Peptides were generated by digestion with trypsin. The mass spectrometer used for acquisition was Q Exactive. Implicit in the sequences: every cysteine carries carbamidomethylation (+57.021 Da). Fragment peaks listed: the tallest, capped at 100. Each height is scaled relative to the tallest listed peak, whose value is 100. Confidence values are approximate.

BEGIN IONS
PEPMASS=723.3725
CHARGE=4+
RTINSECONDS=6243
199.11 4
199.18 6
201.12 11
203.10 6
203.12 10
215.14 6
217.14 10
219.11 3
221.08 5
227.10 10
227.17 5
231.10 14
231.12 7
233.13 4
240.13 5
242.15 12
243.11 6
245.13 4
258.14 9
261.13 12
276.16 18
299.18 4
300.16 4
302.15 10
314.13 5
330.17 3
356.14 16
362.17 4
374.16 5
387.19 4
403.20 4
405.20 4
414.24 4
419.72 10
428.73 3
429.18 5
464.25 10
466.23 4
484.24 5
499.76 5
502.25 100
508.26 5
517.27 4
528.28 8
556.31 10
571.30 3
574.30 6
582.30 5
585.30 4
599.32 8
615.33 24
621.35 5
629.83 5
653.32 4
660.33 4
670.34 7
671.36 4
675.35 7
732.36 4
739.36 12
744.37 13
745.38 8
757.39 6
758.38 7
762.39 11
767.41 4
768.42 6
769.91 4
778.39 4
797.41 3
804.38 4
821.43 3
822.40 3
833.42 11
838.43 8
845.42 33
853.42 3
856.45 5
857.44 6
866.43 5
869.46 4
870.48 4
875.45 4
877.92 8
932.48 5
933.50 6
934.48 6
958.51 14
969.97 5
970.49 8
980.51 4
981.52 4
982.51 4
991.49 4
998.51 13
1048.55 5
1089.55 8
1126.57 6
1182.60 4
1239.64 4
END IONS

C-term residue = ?
Lysine, written K.

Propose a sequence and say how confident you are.
TALQNAASVAALM[Oxidation]LTTEVMITEIPEEK
Confidence in the match: 98%

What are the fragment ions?
199.11 is internal PE-CO, 203.10 is y3^2, 203.12 is internal VM-CO, 215.14 is internal LT, 217.14 is internal MI-CO, 227.10 is internal PE, 231.10 is internal TE, 231.12 is internal VM, 233.13 is internal LM[Oxidation]-CO, 242.15 is internal LQ, 243.11 is internal QN, 245.13 is internal MI, 258.14 is y2-H2O, 261.13 is internal LM[Oxidation], 276.16 is y2, 330.17 is internal TEV, 356.14 is internal PEE, 362.17 is internal M[Oxidation]LT, 387.19 is y3-H2O, 403.20 is internal AALM[Oxidation], 405.20 is y3, 414.24 is b4, 484.24 is y4-H2O, 502.25 is y4, 528.28 is b5, 582.30 is b6-NH3, 599.32 is b6, 615.33 is y5, 653.32 is b7-NH3, 670.34 is b7, 739.36 is b8-H2O, 744.37 is y6, 757.39 is b8, 838.43 is b9-H2O, 845.42 is y7, 856.45 is b9, 958.51 is y8, 980.51 is b11-H2O, 982.51 is y17^2, 998.51 is b11, 1089.55 is y9

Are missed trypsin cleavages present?
None.